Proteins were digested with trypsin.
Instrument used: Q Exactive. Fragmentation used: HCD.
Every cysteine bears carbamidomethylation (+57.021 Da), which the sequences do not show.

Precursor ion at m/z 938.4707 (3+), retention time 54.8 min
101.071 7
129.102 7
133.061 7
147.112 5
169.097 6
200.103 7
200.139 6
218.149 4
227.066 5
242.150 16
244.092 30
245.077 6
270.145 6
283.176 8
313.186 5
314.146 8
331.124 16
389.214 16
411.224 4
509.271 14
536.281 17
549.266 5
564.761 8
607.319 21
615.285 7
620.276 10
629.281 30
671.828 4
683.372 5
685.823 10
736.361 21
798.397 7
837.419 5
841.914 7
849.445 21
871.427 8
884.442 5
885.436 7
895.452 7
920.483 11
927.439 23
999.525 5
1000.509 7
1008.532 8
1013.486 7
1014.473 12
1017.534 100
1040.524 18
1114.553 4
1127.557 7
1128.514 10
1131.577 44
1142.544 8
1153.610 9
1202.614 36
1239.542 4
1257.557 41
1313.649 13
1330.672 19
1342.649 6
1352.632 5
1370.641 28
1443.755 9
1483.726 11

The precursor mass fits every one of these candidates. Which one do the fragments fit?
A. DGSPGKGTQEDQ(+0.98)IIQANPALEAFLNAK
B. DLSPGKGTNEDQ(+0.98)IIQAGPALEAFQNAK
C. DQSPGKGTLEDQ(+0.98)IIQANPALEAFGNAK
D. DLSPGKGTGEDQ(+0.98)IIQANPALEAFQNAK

Candidate C. Looking at matched b and y ions, we get 2 for A, 4 for B, 26 for C and 5 for D.

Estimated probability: 99%
Annotated peaks:
immonium Q	101.071
y1-H2O	129.102
y1	147.112
int. PA	169.097
int. QA	200.103
y2-H2O	200.139
y2	218.149
b2-NH3	227.066
int. IQ	242.150
b2	244.092
int. ED	245.077
int. PGK	283.176
int. IQA	313.186
int. QAN	314.146
b3	331.124
y4	389.214
int. PALE	411.224
y10++	509.271
y5	536.281
b11++	564.761
y6	607.319
b12-H2O++	620.276
b12++	629.281
b13++	685.823
y7	736.361
b16++	841.914
y8	849.445
b9	884.442
y9	920.483
y10-H2O	999.525
y10-NH3	1000.509
b10	1013.486
y10	1017.534
y11-NH3	1114.553
b11	1128.514
y11	1131.577
y12	1202.614
b12-H2O	1239.542
b12	1257.557
y13-NH3	1313.649
y13	1330.672
a13	1342.649
b13-H2O	1352.632
b13	1370.641
y14	1443.755
b14	1483.726